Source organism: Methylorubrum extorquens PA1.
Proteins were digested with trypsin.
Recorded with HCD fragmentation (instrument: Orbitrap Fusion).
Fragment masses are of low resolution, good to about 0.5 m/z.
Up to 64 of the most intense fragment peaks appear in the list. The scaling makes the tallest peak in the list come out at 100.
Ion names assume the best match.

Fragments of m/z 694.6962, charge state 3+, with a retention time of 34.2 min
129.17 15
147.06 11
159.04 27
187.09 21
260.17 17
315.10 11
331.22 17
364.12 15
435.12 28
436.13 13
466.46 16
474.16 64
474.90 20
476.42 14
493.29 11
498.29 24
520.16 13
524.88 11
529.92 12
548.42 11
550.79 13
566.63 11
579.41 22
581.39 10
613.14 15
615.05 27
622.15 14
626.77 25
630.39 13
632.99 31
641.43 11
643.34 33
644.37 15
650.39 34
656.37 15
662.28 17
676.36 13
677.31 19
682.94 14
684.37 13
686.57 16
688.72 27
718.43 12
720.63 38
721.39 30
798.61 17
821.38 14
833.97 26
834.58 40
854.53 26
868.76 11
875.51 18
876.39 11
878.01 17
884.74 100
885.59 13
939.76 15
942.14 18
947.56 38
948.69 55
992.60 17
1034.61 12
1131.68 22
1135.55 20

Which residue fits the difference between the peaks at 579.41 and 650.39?
The residue mass of alanine (A) is 71.04, which matches the gap of 70.98.

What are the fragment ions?
y1 = 147.06, a2 = 159.04, b2 = 187.09, b3 = 315.10, y8^2+ = 474.16, b10^2+ = 476.42, b11^2+ = 524.88, y10^2+ = 566.63, y4 = 579.41, y11^2+ = 615.05, y18^3+ = 632.99, b6 or y12^2+ = 643.34, y5 = 650.39, p-18^3+ = 688.72, y14^2+ = 720.63, y15^2+ = 798.61, y16^2+ or b17^2+ = 833.97, b9 = 854.53, y17^2+ = 884.74, y8 = 947.56, y18^2+ = 948.69, y9 = 1034.61, y10 = 1131.68, b12 = 1135.55

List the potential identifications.
DAQTARPGGPPSPEAAYLRK (secure, 99%)

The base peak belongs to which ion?
The ion y17^2+ gives the peak at m/z 884.74; it corresponds to the last 17 residues (TARPGGPPSPEAAYLRK), charge 2+.

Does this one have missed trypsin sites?
1 missed, following R19.

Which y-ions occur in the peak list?
y1, y4, y5, y8, y9, y10, y11, y14, y15, y17 and y18.